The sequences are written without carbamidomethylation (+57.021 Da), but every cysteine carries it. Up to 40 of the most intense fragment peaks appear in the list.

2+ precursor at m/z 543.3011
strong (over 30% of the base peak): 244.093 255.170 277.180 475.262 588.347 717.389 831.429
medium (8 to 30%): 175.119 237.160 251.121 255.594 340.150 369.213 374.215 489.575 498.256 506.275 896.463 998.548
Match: [Formyl]-LINELTAQR (confidence 85%)
PTMs: formylation on the N-terminus; Formula: C46H80N14O16; Theoretical neutral mass: 1084.5877 Da; Residues whose order the peaks leave open: L1-I2, A7-Q8
Ion assignments: 175.119 -> y1, 374.215 -> y3, 475.262 -> y4, 588.347 -> y5, 717.389 -> y6, 831.429 -> y7, 255.170 -> b2, 369.213 -> b3, 498.256 -> b4, 237.160 -> b2-H2O, 244.093 -> int. NE

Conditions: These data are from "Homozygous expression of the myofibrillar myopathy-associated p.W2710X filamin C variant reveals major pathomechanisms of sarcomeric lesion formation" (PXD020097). The sample analysed here came from Mus musculus. Conditions of this sample: material: soleus muscle fiber sarcoplasm, laser-microdissected; extract: tryptic digest. Digested with trypsin. The mass spectrometer used for acquisition was Q Exactive.